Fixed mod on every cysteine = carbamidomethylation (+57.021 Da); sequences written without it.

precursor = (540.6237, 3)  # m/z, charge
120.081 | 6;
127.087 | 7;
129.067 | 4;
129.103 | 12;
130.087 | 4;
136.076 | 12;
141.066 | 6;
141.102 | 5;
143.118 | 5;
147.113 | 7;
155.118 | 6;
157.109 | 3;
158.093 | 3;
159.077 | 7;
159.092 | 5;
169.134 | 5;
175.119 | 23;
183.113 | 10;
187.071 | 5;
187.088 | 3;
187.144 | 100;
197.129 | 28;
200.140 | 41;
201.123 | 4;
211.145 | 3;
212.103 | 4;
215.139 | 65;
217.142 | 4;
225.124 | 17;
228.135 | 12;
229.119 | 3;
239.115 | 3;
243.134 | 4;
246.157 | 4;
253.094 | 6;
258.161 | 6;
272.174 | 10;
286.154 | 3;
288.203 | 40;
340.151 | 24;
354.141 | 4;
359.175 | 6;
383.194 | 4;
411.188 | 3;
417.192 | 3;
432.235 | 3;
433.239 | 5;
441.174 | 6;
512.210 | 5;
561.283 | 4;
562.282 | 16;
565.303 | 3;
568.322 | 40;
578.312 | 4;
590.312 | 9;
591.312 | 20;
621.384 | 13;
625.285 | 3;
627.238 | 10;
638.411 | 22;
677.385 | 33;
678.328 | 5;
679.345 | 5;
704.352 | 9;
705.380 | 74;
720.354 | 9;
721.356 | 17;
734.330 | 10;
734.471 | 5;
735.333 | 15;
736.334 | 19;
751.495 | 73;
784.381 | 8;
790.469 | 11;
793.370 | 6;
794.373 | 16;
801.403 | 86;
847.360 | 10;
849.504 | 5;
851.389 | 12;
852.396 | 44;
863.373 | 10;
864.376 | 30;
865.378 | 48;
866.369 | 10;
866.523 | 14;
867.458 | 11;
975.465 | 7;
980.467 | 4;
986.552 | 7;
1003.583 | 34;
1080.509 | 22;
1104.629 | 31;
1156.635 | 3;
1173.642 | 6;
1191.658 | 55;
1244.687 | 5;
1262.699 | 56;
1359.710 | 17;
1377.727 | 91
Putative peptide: ELDASTHDLPIRPR (high, 99%)
PTMs: none; Error: +4.0 ppm; Species: Sordaria macrospora; Observed mass: 1618.849 Da
Assigned peaks: y_1-18 at 157.11 | y_1-17 at 158.09 | y_1 at 175.12 | a_2 at 215.14 | b_2-18 at 225.12 | b_2 at 243.13 | y_2 at 272.17 | b_3-18 at 340.15 | THD internal at 354.14 | b_4-18 at 411.19 | STHD internal at 441.17 | y_5-17 at 621.38 | y_5 at 638.41 | y_6-17 at 734.47 | b_7-18 at 736.33 | y_6 at 751.50 | y_7 at 866.52 | y_8-17 at 986.55 | y_8 at 1003.58 | y_9 at 1104.63 | y_10-18 at 1173.64 | y_10 at 1191.66 | y_11-18 at 1244.69 | y_11 at 1262.70 | y_12-18 at 1359.71 | y_12 at 1377.73

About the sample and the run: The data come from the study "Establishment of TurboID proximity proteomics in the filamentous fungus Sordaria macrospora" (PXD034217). Sample organism: Sordaria macrospora. Digestion: trypsin. Analysis was carried out on Q Exactive HF. Multiply charged fragments may be listed at their singly charged m/z, since the data were charge-deconvoluted.